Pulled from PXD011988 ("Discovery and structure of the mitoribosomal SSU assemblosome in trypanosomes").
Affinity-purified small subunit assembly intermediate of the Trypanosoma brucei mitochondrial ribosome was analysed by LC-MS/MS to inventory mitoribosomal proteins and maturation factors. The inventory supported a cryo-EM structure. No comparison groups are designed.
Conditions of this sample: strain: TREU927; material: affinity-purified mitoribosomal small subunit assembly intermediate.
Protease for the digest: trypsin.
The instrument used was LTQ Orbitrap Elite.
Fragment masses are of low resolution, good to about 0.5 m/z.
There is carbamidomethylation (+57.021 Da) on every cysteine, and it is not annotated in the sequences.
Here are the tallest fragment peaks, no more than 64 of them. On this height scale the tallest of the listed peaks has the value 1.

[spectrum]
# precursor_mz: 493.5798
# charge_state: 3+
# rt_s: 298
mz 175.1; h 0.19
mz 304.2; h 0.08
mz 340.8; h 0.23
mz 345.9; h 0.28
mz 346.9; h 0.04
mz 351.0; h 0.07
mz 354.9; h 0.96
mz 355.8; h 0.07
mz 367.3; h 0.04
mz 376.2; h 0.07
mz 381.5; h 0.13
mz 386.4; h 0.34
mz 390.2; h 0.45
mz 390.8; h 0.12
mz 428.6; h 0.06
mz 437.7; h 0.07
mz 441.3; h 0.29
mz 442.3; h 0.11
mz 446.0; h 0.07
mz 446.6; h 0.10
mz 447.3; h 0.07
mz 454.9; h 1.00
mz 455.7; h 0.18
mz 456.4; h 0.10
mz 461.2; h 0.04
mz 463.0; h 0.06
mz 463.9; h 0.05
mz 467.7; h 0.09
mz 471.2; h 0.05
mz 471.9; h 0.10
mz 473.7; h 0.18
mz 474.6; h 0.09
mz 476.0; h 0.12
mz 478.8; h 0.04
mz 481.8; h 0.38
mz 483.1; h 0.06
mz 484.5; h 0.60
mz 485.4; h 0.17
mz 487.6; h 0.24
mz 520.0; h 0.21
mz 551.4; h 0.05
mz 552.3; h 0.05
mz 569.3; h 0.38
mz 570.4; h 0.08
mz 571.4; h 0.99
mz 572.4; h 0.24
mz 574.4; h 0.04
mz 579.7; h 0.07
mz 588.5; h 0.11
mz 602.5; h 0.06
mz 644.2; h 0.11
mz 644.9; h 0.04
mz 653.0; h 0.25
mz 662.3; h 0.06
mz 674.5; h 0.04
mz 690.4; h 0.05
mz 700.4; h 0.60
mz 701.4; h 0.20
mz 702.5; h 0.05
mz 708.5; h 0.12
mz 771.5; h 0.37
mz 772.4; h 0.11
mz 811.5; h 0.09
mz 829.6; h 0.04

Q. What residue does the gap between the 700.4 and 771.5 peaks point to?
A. The gap is 71.1, which matches alanine (A), residue mass 71.0.

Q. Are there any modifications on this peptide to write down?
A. No, none.

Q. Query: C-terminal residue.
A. Arginine, R.

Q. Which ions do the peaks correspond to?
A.
- 454.9: y7++
- 571.4: b5+
- 354.9: b6++
- 700.4: y5+
- 390.2: b7++
- 569.3: y4+
- 771.5: y6+
- 386.4: y6++
- 441.3: y3+
- 345.9: b6-H2O++
- 653.0: b11++ or y11-H2O++
- 572.4: b5+ 13C
- 487.6: precursor-H2O+++
- 520.0: b9++
- 701.4: y5+ 13C
- 175.1: y1+
- 381.5: b7-H2O++
- 708.5: b6+
- 772.4: y6+ 13C
- 588.5: b10++
- 442.3: y3+ 13C
- 456.4: b4+
- 570.4: y4+ 13C
- 690.4: b6-H2O+

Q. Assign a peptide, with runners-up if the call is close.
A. RSVLDHAMQHER (very strong)

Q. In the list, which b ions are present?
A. b4, b5, b6, b7, b9 and b10.

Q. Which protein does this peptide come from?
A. Uncharacterized protein (Tb07.13M20.300, Q57YB5), residues 934 to 945.

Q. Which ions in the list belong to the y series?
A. y1, y3, y4, y5, y6 and y7.

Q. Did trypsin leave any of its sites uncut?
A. 1 altogether: after R1.